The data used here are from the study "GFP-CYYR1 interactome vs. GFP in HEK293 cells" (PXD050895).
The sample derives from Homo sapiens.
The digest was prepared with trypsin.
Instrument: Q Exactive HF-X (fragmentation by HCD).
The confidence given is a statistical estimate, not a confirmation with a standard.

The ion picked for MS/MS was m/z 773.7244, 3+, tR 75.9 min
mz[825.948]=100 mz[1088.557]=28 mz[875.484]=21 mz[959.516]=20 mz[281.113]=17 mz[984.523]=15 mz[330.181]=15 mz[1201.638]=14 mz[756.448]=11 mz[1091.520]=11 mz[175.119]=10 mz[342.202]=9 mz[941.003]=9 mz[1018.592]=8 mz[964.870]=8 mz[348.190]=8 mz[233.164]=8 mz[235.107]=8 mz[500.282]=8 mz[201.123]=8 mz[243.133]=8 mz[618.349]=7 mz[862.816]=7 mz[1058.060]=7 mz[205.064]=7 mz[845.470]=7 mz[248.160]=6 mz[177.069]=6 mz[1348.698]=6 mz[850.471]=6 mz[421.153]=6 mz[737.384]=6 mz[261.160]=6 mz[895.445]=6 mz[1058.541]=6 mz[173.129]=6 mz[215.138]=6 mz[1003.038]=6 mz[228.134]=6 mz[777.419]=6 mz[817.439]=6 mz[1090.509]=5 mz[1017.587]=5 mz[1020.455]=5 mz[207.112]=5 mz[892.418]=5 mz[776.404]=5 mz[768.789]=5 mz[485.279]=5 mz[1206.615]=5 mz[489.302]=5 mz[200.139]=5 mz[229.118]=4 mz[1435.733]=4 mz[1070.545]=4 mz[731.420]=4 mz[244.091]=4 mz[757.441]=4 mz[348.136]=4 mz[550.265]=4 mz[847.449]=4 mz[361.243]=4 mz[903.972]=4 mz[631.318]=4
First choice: TCFSMVPALQQELDSRPQLR (fairly high, 90%)
Modifications: none
Chemical formula: C99H163N29O31S2
Precursor mass error: +0.1 ppm
Share of listed intensity explained: 36%
Backbone bonds with an ion: 8 of 19
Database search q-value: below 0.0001
Protein match: Isochorismatase domain-containing protein 2 (ISOC2, Q96AB3)
Peaks accounted for:
mz[825.948]=100(y14(2+)) mz[1088.557]=28(n/a) mz[875.484]=21(y15(2+)) mz[959.516]=20(n/a) mz[281.113]=17(n/a) mz[984.523]=15(y17(2+)) mz[330.181]=15(n/a) mz[1201.638]=14(n/a) mz[756.448]=11(y6) mz[1091.520]=11(n/a) mz[175.119]=10(y1) mz[342.202]=9(n/a) mz[941.003]=9(y16(2+)) mz[1018.592]=8(n/a) mz[964.870]=8(n/a) mz[348.190]=8(n/a) mz[233.164]=8(n/a) mz[235.107]=8(n/a) mz[500.282]=8(n/a) mz[201.123]=8(n/a) mz[243.133]=8(n/a) mz[618.349]=7(n/a) mz[862.816]=7(n/a) mz[1058.060]=7(y18(2+)) mz[205.064]=7(b2) mz[845.470]=7(n/a) mz[248.160]=6(n/a) mz[177.069]=6(a2) mz[1348.698]=6(n/a) mz[850.471]=6(n/a) mz[421.153]=6(b4-18) mz[737.384]=6(n/a) mz[261.160]=6(n/a) mz[895.445]=6(n/a) mz[1058.541]=6(n/a) mz[173.129]=6(n/a) mz[215.138]=6(n/a) mz[1003.038]=6(n/a) mz[228.134]=6(n/a) mz[777.419]=6(y13(2+)) mz[817.439]=6(y14-17(2+)) mz[1090.509]=5(n/a) mz[1017.587]=5(n/a) mz[1020.455]=5(n/a) mz[207.112]=5(n/a) mz[892.418]=5(n/a) mz[776.404]=5(n/a) mz[768.789]=5(n/a) mz[485.279]=5(n/a) mz[1206.615]=5(n/a) mz[489.302]=5(n/a) mz[200.139]=5(n/a) mz[229.118]=4(n/a) mz[1435.733]=4(n/a) mz[1070.545]=4(n/a) mz[731.420]=4(n/a) mz[244.091]=4(n/a) mz[757.441]=4(n/a) mz[348.136]=4(n/a) mz[550.265]=4(n/a) mz[847.449]=4(n/a) mz[361.243]=4(n/a) mz[903.972]=4(n/a) mz[631.318]=4(n/a)